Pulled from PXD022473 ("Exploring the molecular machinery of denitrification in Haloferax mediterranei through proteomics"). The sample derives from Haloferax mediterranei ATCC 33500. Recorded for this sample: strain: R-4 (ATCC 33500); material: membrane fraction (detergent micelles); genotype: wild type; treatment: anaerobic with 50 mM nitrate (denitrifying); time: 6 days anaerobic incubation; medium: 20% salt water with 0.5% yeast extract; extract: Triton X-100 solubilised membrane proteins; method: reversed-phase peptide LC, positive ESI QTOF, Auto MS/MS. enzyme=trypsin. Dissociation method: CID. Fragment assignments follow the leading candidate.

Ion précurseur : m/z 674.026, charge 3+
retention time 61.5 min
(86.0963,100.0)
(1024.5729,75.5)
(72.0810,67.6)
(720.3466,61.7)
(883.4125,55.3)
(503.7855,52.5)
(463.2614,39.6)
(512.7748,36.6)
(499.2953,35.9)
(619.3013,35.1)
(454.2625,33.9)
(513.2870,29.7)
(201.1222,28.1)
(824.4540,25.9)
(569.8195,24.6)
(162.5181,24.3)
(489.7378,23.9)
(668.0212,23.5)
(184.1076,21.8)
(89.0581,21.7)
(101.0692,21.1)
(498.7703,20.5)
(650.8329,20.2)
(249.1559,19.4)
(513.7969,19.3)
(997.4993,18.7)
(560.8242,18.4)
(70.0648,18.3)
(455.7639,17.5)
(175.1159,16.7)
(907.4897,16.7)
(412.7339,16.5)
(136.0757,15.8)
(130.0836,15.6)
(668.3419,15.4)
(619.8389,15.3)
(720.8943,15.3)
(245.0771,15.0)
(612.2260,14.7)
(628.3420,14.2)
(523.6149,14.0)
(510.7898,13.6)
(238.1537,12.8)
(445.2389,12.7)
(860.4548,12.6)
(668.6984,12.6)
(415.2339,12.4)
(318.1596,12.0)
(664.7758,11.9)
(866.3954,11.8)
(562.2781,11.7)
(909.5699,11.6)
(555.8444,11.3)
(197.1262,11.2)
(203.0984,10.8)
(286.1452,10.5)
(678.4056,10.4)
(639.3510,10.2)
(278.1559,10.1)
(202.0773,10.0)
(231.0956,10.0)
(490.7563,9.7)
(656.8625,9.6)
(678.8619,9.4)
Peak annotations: 70.06 imm(P), 72.08 imm(V), 86.10 imm(L/I), 101.07 imm(Q), 130.08 y1-NH3, 136.08 imm(Y), 197.13 int(PV), 201.12 int(VT), 203.10 a2, 231.10 b2, 412.73 b8++, 415.23 y4-H2O, 463.26 b9++, 489.74 y9-H2O++, 503.79 b10-H2O++, 560.82 b11-NH3++, 562.28 y5, 619.30 y6, 628.34 b6, 668.02 precursor-H2O+++, 668.34 precursor-NH3+++, 720.35 y7, 720.89 b14-H2O++, 824.45 b8, 866.40 y8-NH3, 883.41 y8, 907.49 b9-H2O, 1024.57 b10
Possible identities:
1. TEAGRLPVTVIYTGEGQTK | 99%
Modified residues: none
Calculated monoisotopic mass: 2019.0637 Da
Intensity explained: 57%
Cleavages seen: 9 of 18
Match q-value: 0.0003
From protein: Membrane protease subunit, stomatin/prohibitin (hflC, I3R0Y1)
Residues: 156-174
Organism: Haloferax mediterranei
Precursor neutral mass: 2019.056 Da